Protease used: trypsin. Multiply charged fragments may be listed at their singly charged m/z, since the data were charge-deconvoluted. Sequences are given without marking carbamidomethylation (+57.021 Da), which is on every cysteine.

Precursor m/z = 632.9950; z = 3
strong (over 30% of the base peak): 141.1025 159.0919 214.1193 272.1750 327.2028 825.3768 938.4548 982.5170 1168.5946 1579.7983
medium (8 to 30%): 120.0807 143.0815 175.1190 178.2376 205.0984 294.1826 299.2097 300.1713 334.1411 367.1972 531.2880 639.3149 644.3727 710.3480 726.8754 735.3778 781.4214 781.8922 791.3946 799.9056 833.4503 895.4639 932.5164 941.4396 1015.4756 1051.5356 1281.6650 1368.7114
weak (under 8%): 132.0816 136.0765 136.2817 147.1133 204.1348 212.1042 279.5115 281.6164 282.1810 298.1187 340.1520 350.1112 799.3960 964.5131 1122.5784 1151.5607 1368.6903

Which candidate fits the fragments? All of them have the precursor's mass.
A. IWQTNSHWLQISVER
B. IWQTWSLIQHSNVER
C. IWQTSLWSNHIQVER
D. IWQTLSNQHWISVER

Candidate C, IWQTSLWSNHIQVER. How many b and y ions match? 5 for A, 6 for B, 12 for C and 6 for D.

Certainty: confident, 99%
Identified fragments: 159.0919 is immonium W; 175.1190 is y1; 272.1750 is a2; 300.1713 is b2; 531.2880 is y4; 644.3727 is y5; 726.8754 is y12-NH3++; 735.3778 is y12++; 781.4214 is y6; 799.3960 is y13++; 895.4639 is y7; 964.5131 is y8-H2O; 982.5170 is y8; 1151.5607 is y9-NH3; 1168.5946 is y9; 1281.6650 is y10; 1368.7114 is y11; 1579.7983 is y13-H2O